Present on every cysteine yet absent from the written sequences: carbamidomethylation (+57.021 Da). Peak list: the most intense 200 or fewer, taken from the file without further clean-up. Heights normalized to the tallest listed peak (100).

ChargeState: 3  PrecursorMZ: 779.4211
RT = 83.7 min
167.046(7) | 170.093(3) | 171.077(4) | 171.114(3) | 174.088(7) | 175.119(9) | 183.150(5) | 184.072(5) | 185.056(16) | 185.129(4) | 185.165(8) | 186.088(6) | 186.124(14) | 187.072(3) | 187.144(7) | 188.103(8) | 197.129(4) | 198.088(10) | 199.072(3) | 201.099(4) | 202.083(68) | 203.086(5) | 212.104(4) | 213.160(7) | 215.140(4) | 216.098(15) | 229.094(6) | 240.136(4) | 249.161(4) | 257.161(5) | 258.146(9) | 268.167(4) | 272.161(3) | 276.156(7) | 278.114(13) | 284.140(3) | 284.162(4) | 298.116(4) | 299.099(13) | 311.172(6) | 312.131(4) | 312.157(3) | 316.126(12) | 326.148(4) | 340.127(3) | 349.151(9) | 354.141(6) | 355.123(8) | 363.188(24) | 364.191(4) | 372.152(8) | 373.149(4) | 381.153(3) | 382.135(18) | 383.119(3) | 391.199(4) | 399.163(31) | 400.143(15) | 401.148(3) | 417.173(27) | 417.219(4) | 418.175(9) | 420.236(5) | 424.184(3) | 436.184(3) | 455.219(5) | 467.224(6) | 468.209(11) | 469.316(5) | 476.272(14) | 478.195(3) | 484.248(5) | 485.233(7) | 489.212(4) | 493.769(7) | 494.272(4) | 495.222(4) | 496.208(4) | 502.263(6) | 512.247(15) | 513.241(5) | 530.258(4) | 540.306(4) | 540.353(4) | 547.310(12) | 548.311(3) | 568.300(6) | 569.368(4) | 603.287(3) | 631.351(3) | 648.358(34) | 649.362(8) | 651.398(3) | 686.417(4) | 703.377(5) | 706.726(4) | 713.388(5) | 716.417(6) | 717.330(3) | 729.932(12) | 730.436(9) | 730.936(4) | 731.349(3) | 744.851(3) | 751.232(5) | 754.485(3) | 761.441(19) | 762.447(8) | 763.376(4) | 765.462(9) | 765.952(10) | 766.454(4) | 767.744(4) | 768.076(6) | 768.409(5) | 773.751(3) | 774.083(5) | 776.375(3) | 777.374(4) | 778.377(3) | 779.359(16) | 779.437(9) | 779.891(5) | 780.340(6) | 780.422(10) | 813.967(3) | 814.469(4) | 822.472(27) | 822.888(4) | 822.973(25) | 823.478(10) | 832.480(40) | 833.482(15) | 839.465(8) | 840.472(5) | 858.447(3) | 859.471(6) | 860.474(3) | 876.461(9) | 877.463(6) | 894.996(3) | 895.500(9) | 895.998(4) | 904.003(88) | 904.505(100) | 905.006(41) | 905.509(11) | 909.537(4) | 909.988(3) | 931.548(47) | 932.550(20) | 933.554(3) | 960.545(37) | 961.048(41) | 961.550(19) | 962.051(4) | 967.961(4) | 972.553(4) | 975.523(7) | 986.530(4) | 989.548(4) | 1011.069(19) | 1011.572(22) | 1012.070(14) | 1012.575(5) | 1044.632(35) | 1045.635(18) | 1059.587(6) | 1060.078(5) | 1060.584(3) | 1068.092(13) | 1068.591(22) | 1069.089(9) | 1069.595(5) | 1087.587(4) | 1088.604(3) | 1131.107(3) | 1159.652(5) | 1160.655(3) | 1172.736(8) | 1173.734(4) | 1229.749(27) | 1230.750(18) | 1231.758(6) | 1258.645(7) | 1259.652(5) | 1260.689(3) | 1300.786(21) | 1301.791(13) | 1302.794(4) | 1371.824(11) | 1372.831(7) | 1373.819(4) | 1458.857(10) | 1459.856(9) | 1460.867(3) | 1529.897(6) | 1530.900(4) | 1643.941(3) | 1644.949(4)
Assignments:
mz,ion
276.16,y2
363.19,y3
476.27,y4
547.31,y5
648.36,y6
761.44,y7
832.48,y8
931.55,y9
1044.63,y10
1172.74,y11
1229.75,y12
1300.79,y13
1371.82,y14
686.42,y14++
1458.86,y15
729.93,y15++
1529.90,y16
1643.94,y17
822.47,y17++
904.00,y18++
960.55,y19++
1011.07,y20++
1068.09,y21++
202.08,b2
316.13,b3
417.17,b4
530.26,b5
258.15,y2-H2O
814.47,y8-H2O
895.00,y18-H2O++
1059.59,y21-NH3++
184.07,b2-H2O
185.06,b2-NH3
298.12,b3-H2O
299.10,b3-NH3
399.16,b4-H2O
400.14,b4-NH3
512.25,b5-H2O
174.09,a2
502.26,a5
773.75,parent-NH3+++
171.11,VA internal
185.13,AI internal
185.17,IV-CO internal
186.09,NA internal
186.12,GK internal
187.14,TI-CO internal
188.10,NT-CO internal
197.13,TI-H2O internal
198.09,NT-H2O internal
201.10,NN-CO internal
213.16,IV internal
215.14,TI internal
216.10,NT internal
229.09,NN internal
257.16,AGK internal
272.16,ALS internal
278.11,YN internal
349.15,YNA internal
391.20,IYN internal
436.18,YNAS internal
203.09,b2 isotope
364.19,y3 isotope
401.15,b4-NH3 isotope
418.18,b4 isotope
548.31,y5 isotope
649.36,y6 isotope
730.44,y15++ isotope
730.94,y15++ 2nd isotope
762.45,y7 isotope
774.08,parent-NH3+++ isotope
822.97,y17++ isotope
823.48,y17++ 2nd isotope
833.48,y8 isotope
904.51,y18++ isotope
905.01,y18++ 2nd isotope
905.51,y18++ 3rd isotope
932.55,y9 isotope
933.55,y9 2nd isotope
961.05,y19++ isotope
961.55,y19++ 2nd isotope
962.05,y19++ 3rd isotope
1011.57,y20++ isotope
1012.07,y20++ 2nd isotope
1012.58,y20++ 3rd isotope
1045.64,y10 isotope
1068.59,y21++ isotope
1069.09,y21++ 2nd isotope
1069.60,y21++ 3rd isotope
1173.73,y11 isotope
1230.75,y12 isotope
1231.76,y12 2nd isotope
1301.79,y13 isotope
1302.79,y13 2nd isotope
1372.83,y14 isotope
1459.86,y15 isotope
1460.87,y15 2nd isotope
1530.90,y16 isotope
1644.95,y17 isotope
Proposed peptide: SNNTIYNASAAGKIVAITALSEK (prob. 0.99)
Modified residues: none | Theoretical neutral mass: 2335.2383 Da | Mass error: +1.3 ppm | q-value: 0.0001 | Neutral mass: 2335.241 Da | Order not fixed by the main ion series: S1-N2, E22-K23

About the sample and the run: The sample is from Chlamydomonas reinhardtii. Proteins were proteolysed with trypsin. Run on Orbitrap Exploris 480.